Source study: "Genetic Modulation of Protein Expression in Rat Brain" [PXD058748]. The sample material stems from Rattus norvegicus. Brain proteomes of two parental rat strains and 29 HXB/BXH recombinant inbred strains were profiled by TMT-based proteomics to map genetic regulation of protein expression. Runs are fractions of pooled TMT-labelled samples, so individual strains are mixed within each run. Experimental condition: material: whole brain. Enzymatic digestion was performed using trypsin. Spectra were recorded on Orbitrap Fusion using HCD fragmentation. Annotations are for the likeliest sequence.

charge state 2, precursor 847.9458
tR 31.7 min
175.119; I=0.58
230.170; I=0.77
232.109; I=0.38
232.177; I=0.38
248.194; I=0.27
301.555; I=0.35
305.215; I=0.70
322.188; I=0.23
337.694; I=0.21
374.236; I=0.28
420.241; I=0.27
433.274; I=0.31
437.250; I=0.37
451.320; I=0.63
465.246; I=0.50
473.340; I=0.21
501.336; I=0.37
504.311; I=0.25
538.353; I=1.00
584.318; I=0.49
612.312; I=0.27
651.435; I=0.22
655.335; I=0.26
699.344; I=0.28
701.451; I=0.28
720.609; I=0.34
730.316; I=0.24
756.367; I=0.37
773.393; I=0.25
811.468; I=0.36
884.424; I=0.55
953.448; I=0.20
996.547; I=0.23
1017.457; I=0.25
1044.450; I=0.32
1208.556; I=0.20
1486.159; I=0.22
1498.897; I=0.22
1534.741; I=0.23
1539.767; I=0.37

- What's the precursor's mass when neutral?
  1693.877 Da, found by subtracting 1.00728 from the m/z and multiplying the difference by 2.

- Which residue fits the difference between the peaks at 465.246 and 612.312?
  Observed 147.066, residue mass 147.068, matched to phenylalanine (F).

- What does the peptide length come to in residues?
  It has 9 residues.

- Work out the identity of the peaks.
  y1 = 451.320, y2 = 538.353, y3 = 651.435, y4 = 811.468, y6 = 996.547, b1 = 465.246, b2 = 612.312, b3 = 699.344, b4 = 756.367, b5 = 884.424, b6 = 1044.450, a1 = 437.250, a2 = 584.318, whole tag = 305.215

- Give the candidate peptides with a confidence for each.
  (tmtpro)-C(cam)FSGQC(cam)ISK(tmtpro) [99%]

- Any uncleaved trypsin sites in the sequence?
  None were missed.

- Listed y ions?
  y1, y2, y3, y4 and y6.